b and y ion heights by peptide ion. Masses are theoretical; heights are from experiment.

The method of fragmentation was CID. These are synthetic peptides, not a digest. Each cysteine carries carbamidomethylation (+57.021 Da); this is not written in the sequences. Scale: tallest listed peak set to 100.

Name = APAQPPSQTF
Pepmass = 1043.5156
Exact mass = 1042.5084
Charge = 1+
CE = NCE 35
mass/charge	rel_int	ion
676.33	100	y(6)
777.39	9	b(8)
878.44	8	b(9)
579.28	4	y(5)
804.39	3	y(7)
649.33	2	b(7)
875.43	2	y(8)
972.48	2	y(9)

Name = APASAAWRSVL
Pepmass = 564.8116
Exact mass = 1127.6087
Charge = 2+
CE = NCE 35
mass/charge	rel_int	ion
499.26	100	b(10)^2
731.42	47	y(6)
660.38	32	y(5)
529.29	29	y(10)^2
474.30	24	y(4)
889.49	21	y(8)
449.73	19	b(9)^2
802.46	18	y(7)
469.24	16	b(6)
960.53	13	y(9)
398.20	12	b(5)
811.42	12	b(8)
406.21	11	b(8)^2
898.45	11	b(9)
240.13	8	b(3)
327.17	8	b(4)
655.32	8	b(7)
997.52	8	b(10)
480.77	6	y(9)^2
169.10	4	b(2)
231.17	1	y(2)
318.20	1	y(3)

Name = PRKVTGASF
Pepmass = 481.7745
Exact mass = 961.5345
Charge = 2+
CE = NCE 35
mass/charge	rel_int	ion
399.24	100	b(8)^2
710.43	53	b(7)
253.12	35	y(2)
355.72	33	b(7)^2
166.09	18	y(1)
254.16	13	b(2)
381.18	13	y(4)
639.39	11	b(6)
582.37	10	b(5)
382.26	9	b(3)
709.39	7	y(7)
320.20	4	b(6)^2
797.46	4	b(8)
433.25	3	y(8)^2
291.69	2	b(5)^2
324.16	2	y(3)
482.22	1	y(5)
581.29	1	y(6)

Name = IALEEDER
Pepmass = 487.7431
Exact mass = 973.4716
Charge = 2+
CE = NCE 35
mass/charge	rel_int	ion
790.36	100	y(6)
677.27	50	y(5)
395.68	48	y(6)^2
185.13	34	b(2)
548.23	30	y(4)
304.16	29	y(2)
671.32	22	b(6)
861.39	18	y(7)
298.21	13	b(3)
427.26	12	b(4)
175.12	9	y(1)
419.19	7	y(3)
431.20	5	y(7)^2
800.37	4	b(7)
339.14	3	y(5)^2
556.30	3	b(5)
274.62	1	y(4)^2

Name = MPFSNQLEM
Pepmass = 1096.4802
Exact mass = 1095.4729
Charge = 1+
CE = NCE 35
mass/charge	rel_int	ion
947.43	100	b(8)
818.39	47	b(7)
705.30	37	b(6)
965.44	22	y(8)
577.24	12	b(5)
376.17	7	b(3)
721.32	6	y(6)
868.39	6	y(7)
463.20	5	b(4)
520.24	3	y(4)
634.29	3	y(5)

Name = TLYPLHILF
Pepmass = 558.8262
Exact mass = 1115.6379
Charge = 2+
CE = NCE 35
mass/charge	rel_int	ion
902.51	100	y(7)
739.45	70	y(6)
451.76	41	y(7)^2
215.14	36	b(2)
378.20	29	b(3)
476.29	25	b(8)^2
951.57	25	b(8)
508.30	5	y(8)^2
838.48	5	b(7)
166.09	4	y(1)
279.17	3	y(2)
419.74	3	b(7)^2
529.31	3	y(4)
725.40	3	b(6)
370.23	2	y(6)^2
392.25	2	y(3)
475.26	1	b(4)

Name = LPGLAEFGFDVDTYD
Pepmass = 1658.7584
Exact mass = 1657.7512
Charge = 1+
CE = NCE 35
mass/charge	rel_int	ion
1261.61	100	b(12)
1525.72	82	b(14)
1146.58	58	b(11)
1047.51	57	b(10)
1448.62	35	y(13)
1078.44	32	y(9)
1545.67	31	y(14)
932.49	22	b(9)
728.40	19	b(7)
1362.66	15	b(13)
1207.48	13	y(10)
785.42	8	b(8)
1278.52	7	y(11)
581.33	6	b(6)
931.37	4	y(8)
1391.60	2	y(12)
612.25	1	y(5)
727.28	1	y(6)

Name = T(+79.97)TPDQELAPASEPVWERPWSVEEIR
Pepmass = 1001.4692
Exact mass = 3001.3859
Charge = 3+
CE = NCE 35
mass/charge	rel_int	ion
1034.02	100	y(17)^2
1069.54	33	y(18)^2
1190.60	24	y(20)^2
1126.08	17	y(19)^2
1191.49	13	b(11)
841.94	12	y(13)^2
1360.67	11	y(23)^2
949.97	9	y(15)^2
1254.63	9	y(21)^2
936.37	6	b(8)
743.88	4	y(11)^2
906.46	4	y(14)^2
918.47	4	y(7)
586.31	3	y(9)^2
1312.14	3	y(22)^2
650.84	2	y(10)^2
732.39	2	y(6)
985.49	2	y(16)^2
1015.52	2	y(8)
1033.42	2	b(9)
495.15	1	b(4)
752.25	1	b(6)
865.33	1	b(7)
1104.46	1	b(10)

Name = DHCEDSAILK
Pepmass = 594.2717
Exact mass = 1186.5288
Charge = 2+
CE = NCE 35
mass/charge	rel_int	ion
935.45	100	y(8)
253.09	60	b(2)
536.76	56	y(9)^2
531.35	35	y(5)
775.42	27	y(7)
928.35	26	b(8)
657.19	21	b(5)
1041.43	17	b(9)
542.17	15	b(4)
413.12	13	b(3)
260.20	11	y(2)
646.38	11	y(6)
815.26	11	b(7)
373.28	4	y(3)
444.32	2	y(4)
468.23	2	y(8)^2
744.23	1	b(6)